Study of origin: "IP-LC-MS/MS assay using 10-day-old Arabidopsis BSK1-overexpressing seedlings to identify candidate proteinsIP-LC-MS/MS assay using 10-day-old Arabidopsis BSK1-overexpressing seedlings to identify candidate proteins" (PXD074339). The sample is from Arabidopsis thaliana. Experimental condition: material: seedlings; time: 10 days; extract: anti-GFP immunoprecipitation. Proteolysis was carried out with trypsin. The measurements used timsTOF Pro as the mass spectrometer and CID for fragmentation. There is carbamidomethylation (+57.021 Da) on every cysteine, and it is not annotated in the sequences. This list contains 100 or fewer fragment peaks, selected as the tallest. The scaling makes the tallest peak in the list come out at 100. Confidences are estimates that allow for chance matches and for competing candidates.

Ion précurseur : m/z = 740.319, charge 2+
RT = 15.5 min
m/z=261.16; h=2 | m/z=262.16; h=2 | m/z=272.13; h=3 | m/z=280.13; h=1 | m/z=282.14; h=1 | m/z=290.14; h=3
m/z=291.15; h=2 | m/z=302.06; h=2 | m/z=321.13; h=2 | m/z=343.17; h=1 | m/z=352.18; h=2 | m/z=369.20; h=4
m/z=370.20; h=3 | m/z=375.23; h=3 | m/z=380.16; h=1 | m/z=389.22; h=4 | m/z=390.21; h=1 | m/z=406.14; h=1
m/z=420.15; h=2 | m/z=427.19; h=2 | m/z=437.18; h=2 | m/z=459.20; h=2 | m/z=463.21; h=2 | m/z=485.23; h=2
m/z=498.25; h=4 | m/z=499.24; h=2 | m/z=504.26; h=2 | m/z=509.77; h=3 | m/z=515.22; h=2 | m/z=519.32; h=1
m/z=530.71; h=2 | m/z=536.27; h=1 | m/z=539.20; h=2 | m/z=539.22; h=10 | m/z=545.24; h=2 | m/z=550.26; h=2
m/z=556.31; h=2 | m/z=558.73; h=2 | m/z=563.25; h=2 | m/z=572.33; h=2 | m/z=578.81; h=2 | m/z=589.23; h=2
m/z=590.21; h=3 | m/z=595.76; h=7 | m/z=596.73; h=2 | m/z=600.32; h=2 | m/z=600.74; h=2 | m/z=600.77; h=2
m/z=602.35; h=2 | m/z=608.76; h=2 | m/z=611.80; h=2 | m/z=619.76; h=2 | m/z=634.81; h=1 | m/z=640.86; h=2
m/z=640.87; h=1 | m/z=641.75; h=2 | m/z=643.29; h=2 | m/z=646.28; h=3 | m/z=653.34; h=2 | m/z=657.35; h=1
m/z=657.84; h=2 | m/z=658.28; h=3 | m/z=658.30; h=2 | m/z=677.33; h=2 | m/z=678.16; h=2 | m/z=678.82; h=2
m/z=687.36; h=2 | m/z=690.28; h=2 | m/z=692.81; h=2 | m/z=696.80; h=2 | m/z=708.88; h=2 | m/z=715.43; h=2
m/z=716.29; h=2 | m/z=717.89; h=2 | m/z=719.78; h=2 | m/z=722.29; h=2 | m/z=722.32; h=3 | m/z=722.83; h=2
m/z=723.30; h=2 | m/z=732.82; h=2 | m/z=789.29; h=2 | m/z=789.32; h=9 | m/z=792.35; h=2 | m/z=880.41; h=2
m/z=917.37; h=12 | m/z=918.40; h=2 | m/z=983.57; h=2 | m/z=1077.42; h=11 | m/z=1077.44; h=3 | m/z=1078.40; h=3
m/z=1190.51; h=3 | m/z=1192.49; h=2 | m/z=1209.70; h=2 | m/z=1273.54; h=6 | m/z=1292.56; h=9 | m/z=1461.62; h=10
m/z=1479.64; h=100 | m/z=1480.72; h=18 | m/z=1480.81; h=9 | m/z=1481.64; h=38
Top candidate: STTICQMCEHGR 0.90
Chemical formula: C56H94N20O21S3 | Backbone bonds with an ion: 9 of 11 | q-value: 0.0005 | Precursor neutral mass: 1478.623 Da
Fragment annotation:
m/z 369.20: y3
m/z 498.25: y4
m/z 658.28: y5
m/z 789.32: y6
m/z 917.37: y7
m/z 459.20: y7++
m/z 1077.42: y8
m/z 539.20: y8++
m/z 1190.51: y9
m/z 595.76: y9++
m/z 646.28: y10++
m/z 696.80: y11++
m/z 290.14: b3
m/z 563.25: b5
m/z 352.18: y3-NH3
m/z 1273.54: y10-H2O
m/z 272.13: b3-H2O
m/z 545.24: b5-H2O